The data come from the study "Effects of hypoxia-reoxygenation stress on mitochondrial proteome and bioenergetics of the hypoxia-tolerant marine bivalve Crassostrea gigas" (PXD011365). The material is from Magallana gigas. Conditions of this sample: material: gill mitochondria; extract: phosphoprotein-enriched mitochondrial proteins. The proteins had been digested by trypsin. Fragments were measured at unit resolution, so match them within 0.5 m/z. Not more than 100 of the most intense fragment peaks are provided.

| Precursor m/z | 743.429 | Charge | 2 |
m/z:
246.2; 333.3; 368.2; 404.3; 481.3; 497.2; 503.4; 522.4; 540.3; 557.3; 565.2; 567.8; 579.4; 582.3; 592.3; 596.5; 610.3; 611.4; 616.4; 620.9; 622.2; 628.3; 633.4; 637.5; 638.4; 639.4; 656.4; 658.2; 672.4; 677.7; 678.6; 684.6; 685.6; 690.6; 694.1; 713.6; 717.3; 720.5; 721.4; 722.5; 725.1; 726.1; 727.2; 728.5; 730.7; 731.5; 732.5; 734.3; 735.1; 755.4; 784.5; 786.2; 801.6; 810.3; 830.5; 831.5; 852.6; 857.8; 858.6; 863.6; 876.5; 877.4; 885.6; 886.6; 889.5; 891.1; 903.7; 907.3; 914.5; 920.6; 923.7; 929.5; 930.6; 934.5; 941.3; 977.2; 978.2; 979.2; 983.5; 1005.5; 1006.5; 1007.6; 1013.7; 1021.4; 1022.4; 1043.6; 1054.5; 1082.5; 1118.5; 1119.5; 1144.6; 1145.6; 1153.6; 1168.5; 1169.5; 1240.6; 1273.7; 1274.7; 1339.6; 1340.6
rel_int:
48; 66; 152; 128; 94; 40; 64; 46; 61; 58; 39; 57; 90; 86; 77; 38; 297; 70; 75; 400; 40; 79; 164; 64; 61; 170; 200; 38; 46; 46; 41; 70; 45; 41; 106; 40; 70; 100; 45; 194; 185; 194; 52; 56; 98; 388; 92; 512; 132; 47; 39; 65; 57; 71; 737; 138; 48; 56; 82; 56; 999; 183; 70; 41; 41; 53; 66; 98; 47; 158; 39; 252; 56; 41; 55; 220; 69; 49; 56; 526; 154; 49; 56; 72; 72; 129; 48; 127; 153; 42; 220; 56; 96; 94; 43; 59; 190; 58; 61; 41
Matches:
1. VLETNVVDLVASVK (confident)
Mods: none; Molecular formula: C66H116N16O22; Theoretical neutral mass: 1484.8450 Da; Share of listed intensity explained: 37%; Bonds covered: 13 of 13; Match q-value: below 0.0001; Taxon: Magallana gigas; Precursor neutral mass: 1484.843 Da; Stretches of unproven order: none
Fragment matches: y2 = 246.2 | y3 = 333.3 | y4 = 404.3 | y5 = 503.4 | b5-NH3 = 540.3 | b5 = 557.3 | y6 = 616.4 | b6-NH3 = 639.4 | b6 = 656.4 | y13++ = 694.1 | y7 = 731.5 | y7 isotope = 732.5 | precursor-H2O++ = 734.3 | b7 = 755.4 | y8 = 830.5 | y8 isotope = 831.5 | y9 = 929.5 | y9 isotope = 930.6 | b9 = 983.5 | y10 = 1043.6 | b10 = 1082.5 | y11 = 1144.6 | y11 isotope = 1145.6 | b11 = 1153.6 | b12 = 1240.6 | y12 = 1273.7 | y12 isotope = 1274.7 | b13 = 1339.6 | b13 isotope = 1340.6